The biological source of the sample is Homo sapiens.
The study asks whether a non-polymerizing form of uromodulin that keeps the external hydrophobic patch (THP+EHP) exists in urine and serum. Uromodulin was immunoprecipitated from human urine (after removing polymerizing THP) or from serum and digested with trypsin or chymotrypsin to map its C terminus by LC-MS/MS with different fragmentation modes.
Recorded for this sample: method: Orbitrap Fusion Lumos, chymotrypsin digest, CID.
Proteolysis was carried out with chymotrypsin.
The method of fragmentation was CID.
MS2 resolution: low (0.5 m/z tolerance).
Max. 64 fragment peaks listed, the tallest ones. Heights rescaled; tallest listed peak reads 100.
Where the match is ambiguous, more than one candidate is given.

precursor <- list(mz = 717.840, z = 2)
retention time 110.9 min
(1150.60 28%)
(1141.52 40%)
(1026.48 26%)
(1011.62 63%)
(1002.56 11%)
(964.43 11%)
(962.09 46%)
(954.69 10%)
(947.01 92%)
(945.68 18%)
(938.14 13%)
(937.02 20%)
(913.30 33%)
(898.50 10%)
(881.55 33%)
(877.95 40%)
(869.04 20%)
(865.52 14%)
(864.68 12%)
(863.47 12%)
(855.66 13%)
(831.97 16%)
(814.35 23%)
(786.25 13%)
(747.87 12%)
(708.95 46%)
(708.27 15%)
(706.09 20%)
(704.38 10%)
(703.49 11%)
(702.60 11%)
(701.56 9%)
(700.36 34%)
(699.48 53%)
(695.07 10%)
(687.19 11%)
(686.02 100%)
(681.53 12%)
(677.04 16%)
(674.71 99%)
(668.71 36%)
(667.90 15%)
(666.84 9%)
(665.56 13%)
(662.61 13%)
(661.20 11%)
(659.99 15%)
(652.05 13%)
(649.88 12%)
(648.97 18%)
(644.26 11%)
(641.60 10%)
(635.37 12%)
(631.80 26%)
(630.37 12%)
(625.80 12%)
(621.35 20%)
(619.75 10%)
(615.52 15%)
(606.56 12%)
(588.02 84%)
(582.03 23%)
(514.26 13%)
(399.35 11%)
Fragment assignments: y5 621.35, y7 +ED 865.52, y8 +V 964.43, y9 +W 1150.60, b6 814.35, b7 +V 913.30, b8 +L 1026.48, b9 +D 1141.52, precursor-H2O²⁺ 708.95
Suggested sequence: HM[+15.9949]WVEDVLDKF (0.99)
Mods: oxidation on M2 | Molecular formula: C66H95N15O19S | Explained intensity: 16% | Taxon: Homo sapiens | Observed mass: 1433.665 Da